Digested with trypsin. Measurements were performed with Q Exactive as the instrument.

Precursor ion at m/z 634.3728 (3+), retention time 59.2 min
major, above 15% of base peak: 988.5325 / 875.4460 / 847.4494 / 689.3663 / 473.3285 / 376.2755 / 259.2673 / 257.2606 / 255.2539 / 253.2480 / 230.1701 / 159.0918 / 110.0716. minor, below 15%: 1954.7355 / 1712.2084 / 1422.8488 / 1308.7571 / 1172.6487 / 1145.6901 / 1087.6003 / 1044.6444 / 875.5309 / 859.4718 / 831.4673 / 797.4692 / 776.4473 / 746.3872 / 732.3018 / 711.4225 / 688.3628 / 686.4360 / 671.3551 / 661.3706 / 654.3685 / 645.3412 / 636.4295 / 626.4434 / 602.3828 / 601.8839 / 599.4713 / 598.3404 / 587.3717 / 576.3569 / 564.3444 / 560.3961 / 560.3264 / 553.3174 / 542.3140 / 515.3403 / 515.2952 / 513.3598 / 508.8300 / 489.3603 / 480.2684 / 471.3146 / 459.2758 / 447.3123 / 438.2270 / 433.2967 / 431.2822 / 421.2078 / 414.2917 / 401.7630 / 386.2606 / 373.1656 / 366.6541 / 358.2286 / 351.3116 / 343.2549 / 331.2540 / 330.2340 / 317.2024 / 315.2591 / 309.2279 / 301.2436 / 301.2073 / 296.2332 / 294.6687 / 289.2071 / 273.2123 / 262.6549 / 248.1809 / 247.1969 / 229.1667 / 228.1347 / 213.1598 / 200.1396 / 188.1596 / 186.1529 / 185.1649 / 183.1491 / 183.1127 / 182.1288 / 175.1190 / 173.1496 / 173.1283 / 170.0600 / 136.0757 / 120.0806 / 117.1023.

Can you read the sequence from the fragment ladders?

The neutral mass is 1900.097 Da for the 3+ precursor at m/z 634.3728.

y ladder, starting at 19.018 for water plus a proton, read from the C-terminus:
y1 376.2755: +357.2577 = K(+229.16)
y2 473.3285: +97.0530 = P
y3 587.3717: +114.0432 = N
y4 686.4360: +99.0643 = V
From: last y ion; to: whole peptide (MH+); difference: 1214.67 = a gap of unknown composition

Series: b; read from: N-terminus; start: a proton (1.007):
b1 358.2286: +357.2213 = Q with the terminal +229.16
b2 459.2758: +101.0472 = T
b3 560.3264: +101.0506 = T
b4 689.3663: +129.0399 = E
b5 875.4460: +186.0797 = W
b6 988.5325: +113.0865 = L/I
b7 1087.6003: +99.0678 = V

From b 1087.6003, y 686.4360 and the neutral mass: 128.07 = Q

The matched peptide is (tmt)-QTTEWIVQVNPK(tmt), calculated mass 1900.082 Da. The masses do not tell L from I, so that choice is not read from the ladders.

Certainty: 90%
Matched peaks:
mz,ion
159.0918,immonium W
230.1701,cleaved tag
330.2340,a1
358.2286,b1
376.2755,y1
431.2822,a2
459.2758,b2
473.3285,y2
515.2952,y11^3
542.3140,b3-18
560.3264,b3
587.3717,y3
661.3706,a4
671.3551,b4-18
686.4360,y4
689.3663,b4
797.4692,y5-17
847.4494,a5
875.4460,b5
988.5325,b6
1087.6003,b7